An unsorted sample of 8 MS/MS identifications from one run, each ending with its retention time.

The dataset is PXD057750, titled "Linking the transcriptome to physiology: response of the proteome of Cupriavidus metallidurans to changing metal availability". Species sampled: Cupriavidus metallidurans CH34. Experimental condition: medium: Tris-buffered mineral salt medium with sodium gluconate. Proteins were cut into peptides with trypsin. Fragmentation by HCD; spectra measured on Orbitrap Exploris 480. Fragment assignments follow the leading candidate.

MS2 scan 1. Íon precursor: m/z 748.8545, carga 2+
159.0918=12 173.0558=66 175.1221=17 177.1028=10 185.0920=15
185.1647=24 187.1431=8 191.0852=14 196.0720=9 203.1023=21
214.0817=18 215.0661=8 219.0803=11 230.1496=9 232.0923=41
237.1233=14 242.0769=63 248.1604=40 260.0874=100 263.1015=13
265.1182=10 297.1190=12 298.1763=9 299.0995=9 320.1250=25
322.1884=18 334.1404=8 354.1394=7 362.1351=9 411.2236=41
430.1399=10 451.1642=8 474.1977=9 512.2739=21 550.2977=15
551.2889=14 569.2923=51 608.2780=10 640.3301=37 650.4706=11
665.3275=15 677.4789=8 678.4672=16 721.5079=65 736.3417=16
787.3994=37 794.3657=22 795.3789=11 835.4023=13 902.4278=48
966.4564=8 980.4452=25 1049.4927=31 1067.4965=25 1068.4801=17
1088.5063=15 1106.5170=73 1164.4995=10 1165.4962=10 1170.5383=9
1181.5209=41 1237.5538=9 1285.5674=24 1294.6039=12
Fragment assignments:
ion	m/z
immonium W	159.0918
b2-H2O+	185.0920
b2+	203.1023
b3-H2O+	298.1763
y2+	322.1884
y4+	550.2977
y5+	665.3275
y6+	794.3657
y7+	980.4452
y9-NH3+	1164.4995
y9-NH3+ M+1	1165.4962
y9+	1181.5209
y10+	1294.6039
Assignment: TTINSWEDVEFR
Estimated confidence: 99%
Other contenders: -
Probably mixed in: DGSMGFDFAGTYTK, charge 2, m/z 748.82; its peaks: b2+ 173.0558, y2+ 248.1604, b3+ 260.0874, y3+ 411.2236, y4+ 512.2739, y5+ 569.2923, y6+ 640.3301, y7+ 787.3994, y8+ 902.4278, y9+ 1049.4927, y10+ 1106.5170, y11+ 1237.5538
RT (min): 89.1

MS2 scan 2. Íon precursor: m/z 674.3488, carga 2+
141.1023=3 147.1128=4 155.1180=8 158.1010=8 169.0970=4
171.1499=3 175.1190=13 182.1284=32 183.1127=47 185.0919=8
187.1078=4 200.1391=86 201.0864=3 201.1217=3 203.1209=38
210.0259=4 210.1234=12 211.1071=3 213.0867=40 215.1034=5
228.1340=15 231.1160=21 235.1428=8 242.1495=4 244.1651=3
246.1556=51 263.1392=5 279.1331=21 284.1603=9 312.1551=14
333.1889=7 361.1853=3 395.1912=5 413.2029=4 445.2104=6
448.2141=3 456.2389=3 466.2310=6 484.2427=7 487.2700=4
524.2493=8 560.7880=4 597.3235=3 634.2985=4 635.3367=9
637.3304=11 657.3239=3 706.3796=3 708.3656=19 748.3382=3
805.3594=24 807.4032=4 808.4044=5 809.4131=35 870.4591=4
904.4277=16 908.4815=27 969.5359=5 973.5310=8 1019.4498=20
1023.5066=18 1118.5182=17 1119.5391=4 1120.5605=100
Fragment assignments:
ion	m/z
y1+	175.1190
int. VT-H2O	183.1127
int. PD-CO	185.0919
int. DV-CO	187.1078
a2+	200.1391
int. VT	201.1217
b2-H2O+	210.1234
b2-NH3+	211.1071
int. PD	213.0867
int. DV	215.1034
b2+	228.1340
y2+	246.1556
int. VPD	312.1551
y3+	361.1853
int. PDVT	413.2029
int. PDVTA	484.2427
y4+	524.2493
y10++	560.7880
int. PDVTAI	597.3235
y5+	637.3304
y6+	708.3656
y7+	809.4131
y8+	908.4815
y9+	1023.5066
y10+	1120.5605
Assignment: QVPDVTAIYDAR
Estimated confidence: 99%
Other contenders: -
Probably mixed in: MVVDVGNWDASR, charge 2, m/z 674.82; its peaks: b2+ 231.1160, y3+ 333.1889, b4+ 445.2104, y4+ 448.2141, y6+ 748.3382, y7+ 805.3594, y8+ 904.4277, y9+ 1019.4498, y10+ 1118.5182
RT (min): 78.1

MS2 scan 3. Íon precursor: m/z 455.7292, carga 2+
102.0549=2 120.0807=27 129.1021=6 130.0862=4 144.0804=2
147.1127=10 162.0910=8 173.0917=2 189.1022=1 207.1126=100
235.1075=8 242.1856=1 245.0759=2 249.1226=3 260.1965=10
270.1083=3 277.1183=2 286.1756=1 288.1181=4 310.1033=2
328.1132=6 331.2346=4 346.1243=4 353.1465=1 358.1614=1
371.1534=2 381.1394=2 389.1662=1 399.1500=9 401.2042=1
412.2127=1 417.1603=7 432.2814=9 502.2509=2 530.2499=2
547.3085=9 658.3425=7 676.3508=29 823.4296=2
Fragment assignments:
ion	m/z
immonium E	102.0549
immonium F	120.0807
y1-H2O+	129.1021
y1-NH3+	130.0862
y1+	147.1127
int. TA	173.0917
a2+	207.1126
b2+	235.1075
y2-H2O+	242.1856
int. ED	245.0759
int. FE-CO	249.1226
y2+	260.1965
int. DTA-H2O	270.1083
int. FE	277.1183
int. TAL	286.1756
int. DTA	288.1181
int. EDT-H2O	328.1132
y3+	331.2346
int. EDT	346.1243
int. DTAL	401.2042
y7++	412.2127
int. EDTA	417.1603
y4+	432.2814
y5+	547.3085
y6-H2O+	658.3425
y6+	676.3508
Assignment: SFEDTALK
Estimated confidence: 99%
Other contenders: -
RT (min): 37.3

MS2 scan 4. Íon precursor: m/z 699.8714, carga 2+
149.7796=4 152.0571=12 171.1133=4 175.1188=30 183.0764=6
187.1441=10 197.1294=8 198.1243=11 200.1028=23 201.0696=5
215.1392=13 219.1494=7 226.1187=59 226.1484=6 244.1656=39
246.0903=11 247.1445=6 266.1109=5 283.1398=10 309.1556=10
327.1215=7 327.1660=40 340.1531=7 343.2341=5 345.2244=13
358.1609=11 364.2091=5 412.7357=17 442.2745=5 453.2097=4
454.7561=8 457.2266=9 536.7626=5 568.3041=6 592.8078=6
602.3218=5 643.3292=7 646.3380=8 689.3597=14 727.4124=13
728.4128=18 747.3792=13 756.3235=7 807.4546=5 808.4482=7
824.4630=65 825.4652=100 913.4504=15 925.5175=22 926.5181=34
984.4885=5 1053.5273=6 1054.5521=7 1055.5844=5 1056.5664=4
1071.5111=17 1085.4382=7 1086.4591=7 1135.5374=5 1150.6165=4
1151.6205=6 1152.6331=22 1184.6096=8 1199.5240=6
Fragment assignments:
ion	m/z
y1+	175.1188
a2+	187.1441
b2-H2O+	197.1294
b2+	215.1392
y3+	345.2244
y9++	457.2266
y12++	592.8078
y6+	602.3218
y13++	643.3292
y7+	689.3597
y9+	913.4504
y10+	984.4885
y11+	1071.5111
y12+	1184.6096
Assignment: ITLSASHSAADVAR
Estimated confidence: 99%
Other contenders: -
RT (min): 39.4

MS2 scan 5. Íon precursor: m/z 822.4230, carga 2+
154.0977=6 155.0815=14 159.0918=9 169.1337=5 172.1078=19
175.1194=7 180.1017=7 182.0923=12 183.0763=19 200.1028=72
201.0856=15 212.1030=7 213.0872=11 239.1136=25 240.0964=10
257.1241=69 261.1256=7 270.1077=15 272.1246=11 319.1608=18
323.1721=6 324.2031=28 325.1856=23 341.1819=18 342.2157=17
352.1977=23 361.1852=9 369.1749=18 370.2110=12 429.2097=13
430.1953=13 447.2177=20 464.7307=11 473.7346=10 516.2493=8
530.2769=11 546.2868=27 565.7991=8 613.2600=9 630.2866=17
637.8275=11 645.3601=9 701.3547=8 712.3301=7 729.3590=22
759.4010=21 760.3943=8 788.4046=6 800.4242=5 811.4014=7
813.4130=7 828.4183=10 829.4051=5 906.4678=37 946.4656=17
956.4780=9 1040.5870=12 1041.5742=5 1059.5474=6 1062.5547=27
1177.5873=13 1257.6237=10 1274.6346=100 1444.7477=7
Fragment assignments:
ion	m/z
a2+	172.1078
b2-H2O+	182.0923
b2-NH3+	183.0763
b2+	200.1028
int. PD	213.0872
b3-H2O+	239.1136
b3-NH3+	240.0964
b3+	257.1241
int. PDG	270.1077
int. DGV	272.1246
y3+	319.1608
a4+	342.2157
b4-H2O+	352.1977
int. VFN	361.1852
int. PDGV	369.1749
b4+	370.2110
y4-H2O+	429.2097
y4-NH3+	430.1953
y4+	447.2177
y5+	546.2868
int. PDGVFN	630.2866
y12++	637.8275
y6+	645.3601
y7+	759.4010
precursor-H2O++	813.4130
y8+	906.4678
y10+	1062.5547
y11+	1177.5873
y12-NH3+	1257.6237
y12+	1274.6346
y14+	1444.7477
Assignment: QAGLPDGVFNVVQGDK
Estimated confidence: 99%
Other contenders: -
RT (min): 97.8

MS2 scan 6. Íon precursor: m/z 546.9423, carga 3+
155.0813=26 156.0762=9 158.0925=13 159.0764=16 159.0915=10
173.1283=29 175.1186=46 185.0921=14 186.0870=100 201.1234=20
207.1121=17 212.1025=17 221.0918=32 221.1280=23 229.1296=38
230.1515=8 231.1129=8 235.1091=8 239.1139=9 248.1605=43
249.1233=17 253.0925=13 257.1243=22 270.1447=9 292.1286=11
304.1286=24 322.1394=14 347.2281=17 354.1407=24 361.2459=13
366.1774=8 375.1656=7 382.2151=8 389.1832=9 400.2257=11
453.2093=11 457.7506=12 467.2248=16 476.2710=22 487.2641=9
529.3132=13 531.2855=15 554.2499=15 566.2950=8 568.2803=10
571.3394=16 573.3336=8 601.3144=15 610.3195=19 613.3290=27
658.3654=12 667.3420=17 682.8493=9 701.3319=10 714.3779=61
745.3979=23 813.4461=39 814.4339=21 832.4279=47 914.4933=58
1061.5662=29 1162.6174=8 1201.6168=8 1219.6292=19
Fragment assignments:
ion	m/z
a3+	158.0925
int. GT	159.0764
int. TV-CO	173.1283
b3+	186.0870
int. TV	201.1234
int. AY-CO	207.1121
int. YG	221.0918
int. TF-CO	221.1280
a4+	229.1296
y2-H2O+	230.1515
int. TF-H2O	231.1129
int. AY	235.1091
b4-H2O+	239.1139
y2+	248.1605
int. TF	249.1233
int. HD	253.0925
b4+	257.1243
int. GAY	292.1286
int. YGT-H2O	304.1286
int. YGT	322.1394
int. THD	354.1407
y3+	361.2459
int. HDI	366.1774
int. VTHD	453.2093
y8++	457.7506
int. THDI	467.2248
y4+	476.2710
y9++	531.2855
y11-H2O++	601.3144
y11++	610.3195
y5+	613.3290
y12-H2O++	682.8493
y6+	714.3779
y7+	813.4461
y8+	914.4933
y9+	1061.5662
y10+	1162.6174
y11-H2O+	1201.6168
y11+	1219.6292
Assignment: GAGAYGTFTVTHDITK
Estimated confidence: 99%
Other contenders: -
RT (min): 61.5

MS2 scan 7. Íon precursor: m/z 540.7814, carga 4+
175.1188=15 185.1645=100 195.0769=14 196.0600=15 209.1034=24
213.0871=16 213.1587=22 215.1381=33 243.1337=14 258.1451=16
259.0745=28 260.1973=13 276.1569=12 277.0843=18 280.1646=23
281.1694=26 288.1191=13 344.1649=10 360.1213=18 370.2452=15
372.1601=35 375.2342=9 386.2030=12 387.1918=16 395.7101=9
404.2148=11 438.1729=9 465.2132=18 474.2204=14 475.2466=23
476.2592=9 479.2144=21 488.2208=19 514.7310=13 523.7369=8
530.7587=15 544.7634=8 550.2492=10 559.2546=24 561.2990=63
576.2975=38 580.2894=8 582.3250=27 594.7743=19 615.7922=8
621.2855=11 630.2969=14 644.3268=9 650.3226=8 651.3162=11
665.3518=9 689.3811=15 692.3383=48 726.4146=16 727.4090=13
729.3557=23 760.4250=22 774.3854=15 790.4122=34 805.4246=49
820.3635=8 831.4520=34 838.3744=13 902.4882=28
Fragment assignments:
ion	m/z
a2+	185.1645
b2+	213.1587
y2-H2O+	258.1451
y2+	276.1569
int. EGT	288.1191
y3-H2O+	386.2030
y3-NH3+	387.1918
y3+	404.2148
int. HQGD	438.1729
y4+	475.2466
y5+	576.2975
y6+	689.3811
b14-NH3++	692.3383
y7+	760.4250
y15++	774.3854
y8+	831.4520
y9+	902.4882
Assignment: VLEGTIHQGDHAAAALTAQEK
Estimated confidence: 99%
Other contenders: -
Probably mixed in: KAGLPDM[Oxidation]VPAM[Oxidation]TINK, charge 3, m/z 539.95; its peaks: b4+ 370.2452, b6+ 582.3250, b7+ 729.3557, y7+ 790.4122
RT (min): 50.8

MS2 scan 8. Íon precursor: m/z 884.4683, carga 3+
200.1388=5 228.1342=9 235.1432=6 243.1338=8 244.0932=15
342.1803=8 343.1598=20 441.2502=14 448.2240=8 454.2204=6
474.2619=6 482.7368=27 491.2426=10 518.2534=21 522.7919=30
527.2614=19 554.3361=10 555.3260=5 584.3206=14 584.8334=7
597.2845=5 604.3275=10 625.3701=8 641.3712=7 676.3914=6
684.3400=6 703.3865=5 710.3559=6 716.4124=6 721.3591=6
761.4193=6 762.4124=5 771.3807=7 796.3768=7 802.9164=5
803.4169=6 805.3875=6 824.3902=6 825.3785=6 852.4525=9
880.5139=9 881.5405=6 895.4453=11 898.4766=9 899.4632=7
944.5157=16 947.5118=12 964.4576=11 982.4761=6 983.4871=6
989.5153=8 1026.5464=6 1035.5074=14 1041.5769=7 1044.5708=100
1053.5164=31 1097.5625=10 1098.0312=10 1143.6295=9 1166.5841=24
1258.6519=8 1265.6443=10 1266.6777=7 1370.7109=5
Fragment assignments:
ion	m/z
int. VQ-CO	200.1388
int. VQ	228.1342
int. QD	244.0932
int. PPF	342.1803
int. VQD	343.1598
int. VPPF	441.2502
b10++	448.2240
y9++	474.2619
b11-H2O++	482.7368
y5+	491.2426
b12-H2O++	518.2534
y10++	522.7919
b12++	527.2614
b6+	597.2845
y6+	604.3275
int. PPFVIA	625.3701
y7+	703.3865
b7+	710.3559
b10+	895.4453
y9+	947.5118
b11-H2O+	964.4576
b11+	982.4761
b11+ M+1	983.4871
b12-CH4SO+	989.5153
y10-H2O+	1026.5464
b12-H2O+	1035.5074
y10+	1044.5708
b12+	1053.5164
y11+	1143.6295
b13+	1166.5841
y12+	1258.6519
b14+	1265.6443
Assignment: IGAHAM[Oxidation]LGGASALVQDVPPFVIAASDK
Estimated confidence: 99%
Other contenders: -
RT (min): 131.6